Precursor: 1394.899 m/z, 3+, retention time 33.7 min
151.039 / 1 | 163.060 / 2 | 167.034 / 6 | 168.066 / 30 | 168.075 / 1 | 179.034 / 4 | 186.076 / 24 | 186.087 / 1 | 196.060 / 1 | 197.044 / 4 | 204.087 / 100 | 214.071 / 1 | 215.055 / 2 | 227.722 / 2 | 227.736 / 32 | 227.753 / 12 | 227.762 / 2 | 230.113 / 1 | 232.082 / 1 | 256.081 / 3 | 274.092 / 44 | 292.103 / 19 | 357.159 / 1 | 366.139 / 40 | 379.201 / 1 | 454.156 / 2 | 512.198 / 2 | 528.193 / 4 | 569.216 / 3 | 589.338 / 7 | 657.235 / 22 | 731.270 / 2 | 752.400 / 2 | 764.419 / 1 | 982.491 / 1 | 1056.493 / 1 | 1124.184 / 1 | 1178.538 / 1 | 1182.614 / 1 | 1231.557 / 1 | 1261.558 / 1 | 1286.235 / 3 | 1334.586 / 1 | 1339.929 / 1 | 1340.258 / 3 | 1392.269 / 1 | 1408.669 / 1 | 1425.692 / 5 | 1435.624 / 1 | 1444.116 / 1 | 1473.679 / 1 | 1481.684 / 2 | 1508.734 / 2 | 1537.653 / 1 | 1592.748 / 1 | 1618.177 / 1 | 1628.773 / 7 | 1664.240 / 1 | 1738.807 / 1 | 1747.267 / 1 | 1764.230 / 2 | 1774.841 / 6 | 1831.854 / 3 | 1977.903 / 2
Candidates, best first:
- N(+2756.99)ESLETYPLTMK 90%
PTMs: an N-glycan of composition HexNAc6Hex5Fuc1NeuAc2 on N1
Monoisotopic mass: 4181.6748 Da
Intensity explained: 73%
Cleavages seen: 5 of 11
Annotated peaks: 168.07 = HexNAc-2H2O oxonium, 186.08 = HexNAc-H2O oxonium, 204.09 = HexNAc oxonium, 274.09 = NeuAc-H2O oxonium, 292.10 = NeuAc oxonium, 366.14 = HexHexNAc oxonium, 379.20 = y3, 512.20 = HexHexNAcFuc oxonium, 528.19 = Hex2HexNAc oxonium, 589.34 = y5, 657.24 = HexHexNAcNeuAc oxonium, 752.40 = y6, 982.49 = y8, 1182.61 = y10, 1425.69 = Y0, 1628.77 = Y1, 1774.84 = Y1+Fuc, 1831.85 = Y2, 1977.90 = Y2+Fuc

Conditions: For digestion, trypsin was used. Fragmentation = HCD.